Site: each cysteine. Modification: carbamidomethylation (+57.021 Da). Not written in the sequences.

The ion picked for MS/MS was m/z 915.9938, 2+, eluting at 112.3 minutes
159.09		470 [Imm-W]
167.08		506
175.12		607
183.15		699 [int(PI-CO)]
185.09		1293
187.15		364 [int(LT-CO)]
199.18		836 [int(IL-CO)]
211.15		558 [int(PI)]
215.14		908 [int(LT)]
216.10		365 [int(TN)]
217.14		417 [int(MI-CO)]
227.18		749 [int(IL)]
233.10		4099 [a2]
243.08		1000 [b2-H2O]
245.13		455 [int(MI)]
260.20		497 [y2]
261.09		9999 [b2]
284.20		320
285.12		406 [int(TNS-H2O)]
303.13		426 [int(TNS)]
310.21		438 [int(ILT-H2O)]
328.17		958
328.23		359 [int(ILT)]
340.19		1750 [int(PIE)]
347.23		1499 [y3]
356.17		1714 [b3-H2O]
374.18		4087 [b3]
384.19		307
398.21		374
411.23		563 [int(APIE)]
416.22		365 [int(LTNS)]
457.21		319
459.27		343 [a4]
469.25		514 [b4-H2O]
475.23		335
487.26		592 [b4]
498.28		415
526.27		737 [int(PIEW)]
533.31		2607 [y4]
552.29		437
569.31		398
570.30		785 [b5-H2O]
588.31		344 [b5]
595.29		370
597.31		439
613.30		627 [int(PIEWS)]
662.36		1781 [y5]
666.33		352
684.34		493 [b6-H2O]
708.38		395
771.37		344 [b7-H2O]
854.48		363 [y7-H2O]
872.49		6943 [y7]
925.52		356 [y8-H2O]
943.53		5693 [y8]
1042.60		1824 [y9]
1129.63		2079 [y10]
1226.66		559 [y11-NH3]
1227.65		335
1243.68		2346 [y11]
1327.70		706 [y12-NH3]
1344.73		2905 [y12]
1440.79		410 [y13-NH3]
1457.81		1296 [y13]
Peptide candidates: {"EMILTNSVAPIEWSLK": "99%"}
Modified residues: none; Formula: C83H135N19O25S; Theoretical neutral mass: 1829.9597 Da; Precursor mass error: +7.3 ppm; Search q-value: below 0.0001; Observed mass: 1829.973 Da

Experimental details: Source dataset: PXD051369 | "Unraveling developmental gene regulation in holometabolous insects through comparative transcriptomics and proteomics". Material from Bombyx mori was analysed. Digestion of the proteins employed trypsin. Instrument and fragmentation method: Orbitrap Exploris 480, HCD.